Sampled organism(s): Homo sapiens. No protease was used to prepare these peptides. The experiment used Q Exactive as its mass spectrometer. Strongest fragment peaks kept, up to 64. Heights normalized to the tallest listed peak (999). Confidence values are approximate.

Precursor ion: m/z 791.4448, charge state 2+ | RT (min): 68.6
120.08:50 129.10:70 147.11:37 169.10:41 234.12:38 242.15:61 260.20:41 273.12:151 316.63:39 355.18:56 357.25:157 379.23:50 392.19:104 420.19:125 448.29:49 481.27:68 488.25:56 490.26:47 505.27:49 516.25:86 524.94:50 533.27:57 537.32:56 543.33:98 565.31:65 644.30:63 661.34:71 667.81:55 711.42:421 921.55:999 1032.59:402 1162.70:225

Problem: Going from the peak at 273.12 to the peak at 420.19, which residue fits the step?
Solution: The distance between the peaks is 147.07, which fits the residue mass of phenylalanine (F), 147.07.

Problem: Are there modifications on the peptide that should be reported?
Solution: Negative.

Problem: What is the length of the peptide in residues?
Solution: A total of 14 residues.

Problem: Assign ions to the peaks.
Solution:
y8	921.55
y6	711.42
y9-NH3	1032.59
y10	1162.70
y3	357.25
b3	273.12
b4	420.19
a4	392.19
y4	543.33
b5-NH3	516.25
b6	661.34
y1-H2O	129.10
int. PLPAW	565.31
b6-NH3	644.30
int. LQ	242.15
b5	533.27
int. PAW	355.18
imm. F	120.08
int. PLPA	379.23
y2	260.20
int. PA	169.10
y1	147.11

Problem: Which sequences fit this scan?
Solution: ASNFLQPLPAWPIK [confident]

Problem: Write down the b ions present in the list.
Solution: b3, b4, b5 and b6.

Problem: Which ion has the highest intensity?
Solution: m/z 921.55 is labelled y8, which refers to the last 8 residues (PLPAWPIK), charge 1+.

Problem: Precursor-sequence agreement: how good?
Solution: The error is +2.2 ppm relative to the theoretical m/z of 791.4430.

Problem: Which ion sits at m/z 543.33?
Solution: The ion observed at m/z 543.33 is y4. It represents the last 4 residues (WPIK), charge 1+.